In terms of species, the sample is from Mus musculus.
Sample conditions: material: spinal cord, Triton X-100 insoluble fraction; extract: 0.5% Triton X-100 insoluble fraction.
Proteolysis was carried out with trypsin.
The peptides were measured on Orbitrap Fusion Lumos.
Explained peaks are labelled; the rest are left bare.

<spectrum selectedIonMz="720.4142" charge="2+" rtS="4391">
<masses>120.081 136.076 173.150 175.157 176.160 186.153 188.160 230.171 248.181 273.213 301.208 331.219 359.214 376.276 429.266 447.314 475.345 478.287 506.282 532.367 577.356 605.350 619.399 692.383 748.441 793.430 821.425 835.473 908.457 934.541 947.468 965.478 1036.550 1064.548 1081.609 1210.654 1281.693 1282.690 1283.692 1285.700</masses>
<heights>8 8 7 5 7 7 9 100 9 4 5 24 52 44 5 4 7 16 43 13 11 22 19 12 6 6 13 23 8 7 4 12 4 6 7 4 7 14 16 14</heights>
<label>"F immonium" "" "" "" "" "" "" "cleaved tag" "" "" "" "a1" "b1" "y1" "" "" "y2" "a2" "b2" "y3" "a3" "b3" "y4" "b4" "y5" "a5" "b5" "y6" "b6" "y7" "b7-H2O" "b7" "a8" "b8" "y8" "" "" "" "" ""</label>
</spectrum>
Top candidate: (tmt)-EFVSESGVK(tmt) (0.99)
Modified residues: a TMT 6/10/11-plex tag on the N-terminus and a TMT 6/10/11-plex tag on K9 | Formula: C59[13C]8H108N12[15N]2O20 | Precursor error: +4.5 ppm | Bond coverage: 8 of 8 | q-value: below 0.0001 | Precursor neutral mass: 1438.814 Da | Residues whose order the peaks leave open: none